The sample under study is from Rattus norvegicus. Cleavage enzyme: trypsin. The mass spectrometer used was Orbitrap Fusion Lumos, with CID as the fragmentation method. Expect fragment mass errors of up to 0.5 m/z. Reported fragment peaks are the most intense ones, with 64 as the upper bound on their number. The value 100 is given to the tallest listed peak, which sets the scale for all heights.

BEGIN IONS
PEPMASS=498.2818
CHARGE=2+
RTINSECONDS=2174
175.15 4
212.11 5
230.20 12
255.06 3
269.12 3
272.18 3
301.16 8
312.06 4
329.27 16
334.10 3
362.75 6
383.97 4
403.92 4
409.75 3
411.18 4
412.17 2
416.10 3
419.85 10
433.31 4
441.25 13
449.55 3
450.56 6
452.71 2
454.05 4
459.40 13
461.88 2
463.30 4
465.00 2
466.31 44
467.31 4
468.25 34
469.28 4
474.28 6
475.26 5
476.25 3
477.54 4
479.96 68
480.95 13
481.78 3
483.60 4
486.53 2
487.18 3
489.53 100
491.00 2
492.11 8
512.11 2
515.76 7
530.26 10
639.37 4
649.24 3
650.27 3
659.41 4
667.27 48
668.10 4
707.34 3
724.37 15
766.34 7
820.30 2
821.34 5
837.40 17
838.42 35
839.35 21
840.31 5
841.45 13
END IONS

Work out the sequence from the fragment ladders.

Precursor m/z = 498.2818, charge = 2+, neutral mass = 994.549 Da.

Take water plus a proton (19.018) as the start and read the y series from the C-terminus:
y1 175.15: +156.13 = R
y2 272.18: +97.03 = P
y4 466.31: +194.13 = a gap, perhaps G + H, or P + P
y6 667.27: +200.96 = a gap, perhaps N + S
Remaining mass between the last y ion and MH+: 328.29 = V with the terminal +229.16

b series, reading in from the N-terminus, initial value a proton (1.007):
b(n) 416.10: +415.09 = a gap, perhaps W, or A + D, or E + G, or S + V, after taking off the terminal +229.16
b(n) 530.26: +114.16 = N
b(n) 724.37: +194.11 = a gap, perhaps G + H, or P + P
b(n) 821.34: +96.97 = P
Going from the last b ion to the whole peptide (MH+ minus water): 156.21 = R

Between the cleavages of b 416.10 and y 667.27, by the precursor mass: 86.81 = S

Reading, N- to C-terminus: (+229.16)-VSN<gap 194.11>PR (unresolved stretches are given as masses).

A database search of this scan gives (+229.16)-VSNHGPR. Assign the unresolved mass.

HG weighs 194.080, for the gap of 194.11.
Its calculated mass is 994.551 Da, and the precursor gives 994.549.

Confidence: 0.98
Matched peaks: y_1 = 175.15, y_2 = 272.18, a_1 = 301.16, b_1 or y_3 = 329.27, b_2 = 416.10, y_4 = 466.31, y_4 isotope = 467.31, p-H2O(2+) = 489.53, b_3 = 530.26, y_6 = 667.27, y_6 isotope = 668.10, b_5-NH3 = 707.34, b_5 = 724.37, b_6 = 821.34